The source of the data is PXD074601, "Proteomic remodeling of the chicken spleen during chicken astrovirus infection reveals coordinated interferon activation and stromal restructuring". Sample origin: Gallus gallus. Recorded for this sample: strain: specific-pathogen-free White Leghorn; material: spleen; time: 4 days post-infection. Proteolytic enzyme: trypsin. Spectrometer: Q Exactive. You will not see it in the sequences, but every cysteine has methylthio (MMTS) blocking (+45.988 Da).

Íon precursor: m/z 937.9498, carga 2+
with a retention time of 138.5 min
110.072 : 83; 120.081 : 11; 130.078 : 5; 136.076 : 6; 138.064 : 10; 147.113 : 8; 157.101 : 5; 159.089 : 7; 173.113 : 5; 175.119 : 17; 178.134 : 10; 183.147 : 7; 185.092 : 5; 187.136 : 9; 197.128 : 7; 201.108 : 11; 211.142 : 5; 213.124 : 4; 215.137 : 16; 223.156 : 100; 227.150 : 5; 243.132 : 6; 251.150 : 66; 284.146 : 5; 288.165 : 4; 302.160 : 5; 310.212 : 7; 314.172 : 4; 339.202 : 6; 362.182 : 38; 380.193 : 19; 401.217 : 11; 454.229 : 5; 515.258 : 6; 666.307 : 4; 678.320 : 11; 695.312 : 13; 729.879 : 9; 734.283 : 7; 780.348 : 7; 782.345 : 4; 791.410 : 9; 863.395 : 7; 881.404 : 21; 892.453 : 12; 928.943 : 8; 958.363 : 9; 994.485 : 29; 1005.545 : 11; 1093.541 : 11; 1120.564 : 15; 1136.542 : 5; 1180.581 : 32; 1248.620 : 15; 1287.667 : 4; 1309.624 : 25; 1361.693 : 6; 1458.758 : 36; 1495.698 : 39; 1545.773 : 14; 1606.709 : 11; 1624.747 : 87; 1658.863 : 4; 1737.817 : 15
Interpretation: HIEWESVLTNTAGCLR
Confidence: secure
Could also be: -
Modified residues: only the fixed ones
Monoisotopic mass: 1873.8815 Da
Mass error: +1.9 ppm
Share of listed intensity explained: 64%
Cleavages seen: 11 of 15
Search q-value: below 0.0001
Order not fixed by the main ion series: T11-L15
Peak labels: y1 (175.119) | y6 (666.307) | y7 (780.348) | y10 (1093.541) | y11 (1180.581) | y12 (1309.624) | y13 (1495.698) | y14 (1624.747) | y15 (1737.817) | b2 (251.150) | b3 (380.193) | b5 (695.312) | b6 (782.345) | b7 (881.404) | b8 (994.485) | b3-H2O (362.182) | b7-H2O (863.395) | a2 (223.156) | precursor-H2O^2 (928.943) | IE internal (243.132) | imm H (110.072) | imm W (159.089)
Looks chimeric with: ITISPLQDLTLYNPER [z=2] - b2 (215.137) | y3 (401.217) | y4 (515.258) | y5 (678.320) | y7 (892.453) | y9 (1120.564) | y10 (1248.620) | y12 (1458.758) | y14 (1658.863)